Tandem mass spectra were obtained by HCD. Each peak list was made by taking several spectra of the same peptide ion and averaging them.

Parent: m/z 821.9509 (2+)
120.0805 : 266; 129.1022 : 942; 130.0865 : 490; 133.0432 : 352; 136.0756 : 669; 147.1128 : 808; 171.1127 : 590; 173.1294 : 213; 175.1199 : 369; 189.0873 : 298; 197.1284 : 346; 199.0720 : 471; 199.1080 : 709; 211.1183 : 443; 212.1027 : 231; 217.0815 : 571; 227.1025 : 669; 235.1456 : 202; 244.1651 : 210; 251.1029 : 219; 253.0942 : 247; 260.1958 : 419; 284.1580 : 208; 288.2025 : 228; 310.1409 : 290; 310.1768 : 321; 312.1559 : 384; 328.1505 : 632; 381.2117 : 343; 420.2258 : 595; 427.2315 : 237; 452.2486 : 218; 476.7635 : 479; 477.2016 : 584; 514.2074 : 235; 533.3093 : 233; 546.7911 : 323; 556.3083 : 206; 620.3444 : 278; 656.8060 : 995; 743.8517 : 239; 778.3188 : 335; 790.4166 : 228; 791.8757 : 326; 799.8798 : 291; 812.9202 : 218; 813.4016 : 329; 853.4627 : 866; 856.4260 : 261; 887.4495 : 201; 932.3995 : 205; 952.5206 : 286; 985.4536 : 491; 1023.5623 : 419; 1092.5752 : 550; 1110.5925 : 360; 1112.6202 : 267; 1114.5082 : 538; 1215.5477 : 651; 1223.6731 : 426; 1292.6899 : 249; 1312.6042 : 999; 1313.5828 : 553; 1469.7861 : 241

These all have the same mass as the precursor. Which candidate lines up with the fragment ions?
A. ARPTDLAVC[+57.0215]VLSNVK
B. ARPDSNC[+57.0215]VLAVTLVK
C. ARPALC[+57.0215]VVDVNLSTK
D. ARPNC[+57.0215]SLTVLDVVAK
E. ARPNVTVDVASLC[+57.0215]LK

E
The b and y ions that match come to 1 for A, 1 for B, 1 for C, 2 for D and 12 for E.

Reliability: 99%
Peak identities:
129.1022	y_1-18
130.0865	y_1-17
133.0432	immonium C(cam)
147.1128	y_1
211.1183	b_2-17
260.1958	y_2
420.2258	y_3
427.2315	b_8^2
476.7635	b_9^2
533.3093	y_4
546.7911	b_11-18^2
620.3444	y_5
853.4627	b_8
887.4495	y_8-18
952.5206	b_9
1023.5623	b_10
1092.5752	b_11-18
1110.5925	b_11
1223.6731	b_12